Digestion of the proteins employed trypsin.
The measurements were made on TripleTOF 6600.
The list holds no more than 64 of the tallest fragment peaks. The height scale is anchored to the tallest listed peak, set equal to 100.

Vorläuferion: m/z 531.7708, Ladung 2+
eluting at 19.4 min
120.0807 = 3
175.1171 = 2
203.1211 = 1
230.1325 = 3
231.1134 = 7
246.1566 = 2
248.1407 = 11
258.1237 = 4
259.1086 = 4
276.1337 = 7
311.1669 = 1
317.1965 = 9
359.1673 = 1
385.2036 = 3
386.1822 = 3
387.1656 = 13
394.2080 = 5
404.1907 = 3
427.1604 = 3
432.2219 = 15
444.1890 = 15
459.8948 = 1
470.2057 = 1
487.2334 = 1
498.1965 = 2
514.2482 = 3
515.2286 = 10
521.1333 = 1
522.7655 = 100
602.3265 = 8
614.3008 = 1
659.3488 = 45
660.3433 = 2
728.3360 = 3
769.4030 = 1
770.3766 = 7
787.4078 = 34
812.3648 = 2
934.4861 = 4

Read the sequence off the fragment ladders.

The precursor at m/z 531.7708, charge 2+, has a neutral mass of 1061.527 Da.

y ions in order from the C-terminus, measured from water plus a proton (19.018):
y1 175.1171: +156.0993 = R
y2 246.1566: +71.0395 = A
y3 317.1965: +71.0399 = A
y4 432.2219: +115.0254 = D
y6 602.3265: +170.1046 = a mass that would fit A + V, or G + L/I
y7 659.3488: +57.0223 = G
y8 787.4078: +128.0590 = Q
y9 934.4861: +147.0783 = F
Whole peptide (MH+) minus the last y ion: 128.05 = Q

b-ion ladder, read starting at the N-terminus, from a single proton (1.007):
b2 276.1337: +275.1264 = a mass that would fit F + Q, or K + M(+15.99)
b3 404.1907: +128.0570 = Q

Result: QFQG[170.1046]DAAR, incomplete where a mass is shown.

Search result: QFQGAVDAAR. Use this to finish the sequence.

- AV: calculated 170.106, observed 170.1046
Total: 1061.525 Da calculated, 1061.527 Da from the precursor.

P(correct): 0.99
Explained peaks:
  120.0807 F immonium
  175.1171 y1
  246.1566 y2
  248.1407 a2
  258.1237 b2-H2O
  259.1086 b2-NH3
  276.1337 b2
  317.1965 y3
  385.2036 y8-H2O++
  386.1822 b3-H2O
  387.1656 b3-NH3
  394.2080 y8++
  404.1907 b3
  432.2219 y4
  444.1890 b4-NH3
  514.2482 b5-H2O
  515.2286 b5-NH3
  522.7655 prec-H2O++
  602.3265 y6
  614.3008 b6-NH3
  659.3488 y7
  728.3360 b7-H2O
  769.4030 y8-H2O
  770.3766 y8-NH3
  787.4078 y8
  934.4861 y9